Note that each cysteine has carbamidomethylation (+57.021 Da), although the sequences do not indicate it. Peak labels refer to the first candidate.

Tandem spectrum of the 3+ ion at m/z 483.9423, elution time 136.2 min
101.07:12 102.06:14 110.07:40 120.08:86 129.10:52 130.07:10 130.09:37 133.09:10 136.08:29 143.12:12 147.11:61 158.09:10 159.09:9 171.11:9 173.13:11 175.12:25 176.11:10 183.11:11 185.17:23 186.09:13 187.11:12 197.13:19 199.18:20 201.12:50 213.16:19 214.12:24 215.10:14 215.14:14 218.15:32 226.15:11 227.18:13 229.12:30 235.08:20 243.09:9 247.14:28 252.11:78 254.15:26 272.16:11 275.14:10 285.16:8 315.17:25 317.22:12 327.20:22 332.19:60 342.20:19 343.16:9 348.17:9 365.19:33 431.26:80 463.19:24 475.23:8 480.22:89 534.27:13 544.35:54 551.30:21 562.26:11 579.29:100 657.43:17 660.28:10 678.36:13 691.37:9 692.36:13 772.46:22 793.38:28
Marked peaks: {"y(1) +K": 147.11, "y(2) +A": 218.15, "y(3) +N": 332.19, "y(4) +V": 431.26, "y(5) +L": 544.35, "y(6) +L": 657.43, "y(7) +D": 772.46, "b(2) +NH": 252.11, "b(3) +L": 365.19, "b(4) +D": 480.22, "b(5) +V": 579.29, "b(6) +V": 678.36, "b(7) +D": 793.38, "y(1)-H2O": 129.10, "y(1)-NH3": 130.09, "y(2)-NH3": 201.12, "y(3)-NH3": 315.17, "b(2)-NH3": 235.08, "b(3)-NH3": 348.17, "b(4)-NH3": 463.19, "b(5)-NH3": 562.26, "b(10)-NH3 2+": 551.30, "internal-NA-CO": 158.09, "internal-LV-CO": 185.17, "internal-NA": 186.09, "internal-DV-CO": 187.11, "internal-LL-CO": 199.18, "internal-LV": 213.16, "internal-VN": 214.12, "internal-DV": 215.10, "internal-LL": 227.18, "internal-LD": 229.12, "internal-VNA": 285.16, "internal-LVN": 327.20, "internal-DLL": 342.20, "immonium H": 110.07}
Putative IDs:
#1 NHLDVVDLLVNAK [firm]
Molecular formula: C64H108N18O20
Calculated monoisotopic mass: 1448.7987 Da
Mass error: +4.4 ppm
Intensity explained: 73%
Cleavages seen: 11 of 12
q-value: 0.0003
Protein: KAP NTPase domain-containing protein (kdin-1, A0A061AD72)

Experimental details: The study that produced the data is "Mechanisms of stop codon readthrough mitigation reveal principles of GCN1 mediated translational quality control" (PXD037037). Species listed for the study: Caenorhabditis elegans and Homo sapiens. The enzyme used for digestion was trypsin. Spectra were recorded on Q Exactive HF using HCD fragmentation.